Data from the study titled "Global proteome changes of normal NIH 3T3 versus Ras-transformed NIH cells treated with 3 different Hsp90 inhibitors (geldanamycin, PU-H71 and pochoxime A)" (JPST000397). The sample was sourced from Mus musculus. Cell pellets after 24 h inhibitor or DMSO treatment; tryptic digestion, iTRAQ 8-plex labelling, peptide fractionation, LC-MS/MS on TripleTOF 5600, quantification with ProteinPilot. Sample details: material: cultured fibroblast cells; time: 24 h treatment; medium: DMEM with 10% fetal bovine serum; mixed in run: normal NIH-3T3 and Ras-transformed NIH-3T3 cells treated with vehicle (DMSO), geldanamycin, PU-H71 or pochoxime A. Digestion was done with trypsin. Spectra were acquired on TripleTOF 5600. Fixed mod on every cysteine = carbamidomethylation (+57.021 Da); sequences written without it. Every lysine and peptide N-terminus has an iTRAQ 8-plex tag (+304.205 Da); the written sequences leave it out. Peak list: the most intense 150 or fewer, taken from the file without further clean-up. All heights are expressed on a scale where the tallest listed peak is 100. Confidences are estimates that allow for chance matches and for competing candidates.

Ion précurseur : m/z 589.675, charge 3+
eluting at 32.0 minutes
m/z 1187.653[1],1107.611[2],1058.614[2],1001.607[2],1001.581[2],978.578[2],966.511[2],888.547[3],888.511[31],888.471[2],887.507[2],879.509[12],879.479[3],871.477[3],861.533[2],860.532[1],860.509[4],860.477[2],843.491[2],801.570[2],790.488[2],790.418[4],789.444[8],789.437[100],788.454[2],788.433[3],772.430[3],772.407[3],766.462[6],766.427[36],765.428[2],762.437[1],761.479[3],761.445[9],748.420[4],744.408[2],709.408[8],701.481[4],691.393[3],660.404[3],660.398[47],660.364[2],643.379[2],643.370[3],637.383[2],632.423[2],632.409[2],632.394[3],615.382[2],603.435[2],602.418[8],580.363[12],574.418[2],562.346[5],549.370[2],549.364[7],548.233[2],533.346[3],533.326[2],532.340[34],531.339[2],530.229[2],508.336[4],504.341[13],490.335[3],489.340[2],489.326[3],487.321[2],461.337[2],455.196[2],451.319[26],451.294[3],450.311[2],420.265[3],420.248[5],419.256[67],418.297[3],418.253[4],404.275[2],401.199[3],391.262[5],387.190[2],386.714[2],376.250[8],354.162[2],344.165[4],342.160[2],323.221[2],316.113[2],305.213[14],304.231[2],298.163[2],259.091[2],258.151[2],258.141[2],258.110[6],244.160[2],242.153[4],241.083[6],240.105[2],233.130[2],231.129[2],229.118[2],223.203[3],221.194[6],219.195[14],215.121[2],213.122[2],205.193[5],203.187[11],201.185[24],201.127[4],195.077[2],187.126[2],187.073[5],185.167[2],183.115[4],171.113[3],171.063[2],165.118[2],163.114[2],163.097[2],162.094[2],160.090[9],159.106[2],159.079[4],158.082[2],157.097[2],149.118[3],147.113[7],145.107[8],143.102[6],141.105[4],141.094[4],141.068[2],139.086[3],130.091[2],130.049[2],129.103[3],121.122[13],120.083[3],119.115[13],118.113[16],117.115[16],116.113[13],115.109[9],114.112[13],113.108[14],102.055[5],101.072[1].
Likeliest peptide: NLQEVLGEEK
Certainty: 0.99
Molecular formula: C63[13C]14H131N19[15N]2O25; Calculated monoisotopic mass: 1766.0035 Da; Matched intensity: 63%; Cleavages seen: 9 of 9; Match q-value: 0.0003; Protein's organism: Mus musculus
Matched peaks:
imm. Q	101.072
imm. E	102.055
reporter ion	113.108
reporter ion	114.112
reporter ion	115.109
reporter ion	116.113
reporter ion	117.115
reporter ion	118.113
reporter ion	119.115
reporter ion	121.122
LG internal	171.113
GE internal	187.073
EV internal	229.118
EE-H2O internal	241.083
QE internal	258.110
EE internal	259.091
whole tag	305.213
GEE internal	316.113
a1	391.262
b1	419.256
y1	451.319
a2	504.341
b2	532.340
b2+i	533.346
y2-H2O	562.346
y2	580.363
a3	632.409
b3-NH3	643.370
b3	660.398
y3-H2O	691.393
y3	709.408
y4-H2O	748.420
a4	761.445
y4	766.427
b4-NH3	772.407
b4	789.437
a5	860.509
b5-NH3	871.477
y5	879.509
b5	888.511
y6	978.578
b7	1058.614
y7	1107.611
b8	1187.653